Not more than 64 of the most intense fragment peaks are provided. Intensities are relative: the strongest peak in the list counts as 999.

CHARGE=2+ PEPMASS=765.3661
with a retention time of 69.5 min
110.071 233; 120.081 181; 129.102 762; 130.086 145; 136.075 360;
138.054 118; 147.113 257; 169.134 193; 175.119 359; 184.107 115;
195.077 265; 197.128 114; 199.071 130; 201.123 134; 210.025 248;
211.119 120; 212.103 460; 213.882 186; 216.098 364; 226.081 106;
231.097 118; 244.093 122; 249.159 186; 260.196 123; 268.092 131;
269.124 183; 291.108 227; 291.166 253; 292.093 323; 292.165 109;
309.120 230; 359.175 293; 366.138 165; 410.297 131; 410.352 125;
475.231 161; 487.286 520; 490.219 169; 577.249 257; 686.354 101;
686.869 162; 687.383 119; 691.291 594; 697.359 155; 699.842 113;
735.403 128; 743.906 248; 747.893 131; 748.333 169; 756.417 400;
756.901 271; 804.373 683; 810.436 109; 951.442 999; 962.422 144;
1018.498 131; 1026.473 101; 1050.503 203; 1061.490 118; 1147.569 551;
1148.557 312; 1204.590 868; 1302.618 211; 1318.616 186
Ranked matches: {"NPNGPVFLNQNC[Carbamidomethyl]R": 0.99}
PTMs: carbamidomethylation on C12; Chemical formula: C64H100N22O20S; Monoisotopic mass: 1528.7205 Da; Error: -1.9 ppm; Share of listed intensity explained: 40%; Bonds covered: 9 of 12; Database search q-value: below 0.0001; Source protein: Uncharacterized protein (DPMN_036521, A0A9D4MBN9); Residues: 63-75
Explained peaks:
110.071 233 none; 120.081 181 immonium F; 129.102 762 none; 130.086 145 none; 136.075 360 none;
138.054 118 none; 147.113 257 none; 169.134 193 none; 175.119 359 y1+; 184.107 115 a2+;
195.077 265 b2-NH3+; 197.128 114 none; 199.071 130 none; 201.123 134 none; 210.025 248 none;
211.119 120 none; 212.103 460 b2+; 213.882 186 none; 216.098 364 none; 226.081 106 none;
231.097 118 none; 244.093 122 none; 249.159 186 none; 260.196 123 none; 268.092 131 none;
269.124 183 internal PNG; 291.108 227 none; 291.166 253 none; 292.093 323 none; 292.165 109 none;
309.120 230 b3-NH3+; 359.175 293 none; 366.138 165 b4-NH3+; 410.297 131 none; 410.352 125 none;
475.231 161 none; 487.286 520 none; 490.219 169 none; 577.249 257 y4+; 686.354 101 none;
686.869 162 none; 687.383 119 none; 691.291 594 y5+; 697.359 155 none; 699.842 113 y12-NH3++;
735.403 128 none; 743.906 248 none; 747.893 131 none; 748.333 169 none; 756.417 400 none;
756.901 271 none; 804.373 683 y6+; 810.436 109 none; 951.442 999 y7+; 962.422 144 none;
1018.498 131 none; 1026.473 101 none; 1050.503 203 y8+; 1061.490 118 none; 1147.569 551 y9+;
1148.557 312 none; 1204.590 868 y10+; 1302.618 211 none; 1318.616 186 y11+

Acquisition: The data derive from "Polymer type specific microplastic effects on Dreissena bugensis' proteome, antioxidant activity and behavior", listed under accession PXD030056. organism=Dreissena rostriformis bugensis. Experimental condition: material: digestive gland. The proteins were cleaved with trypsin. Instrument: Q Exactive HF-X.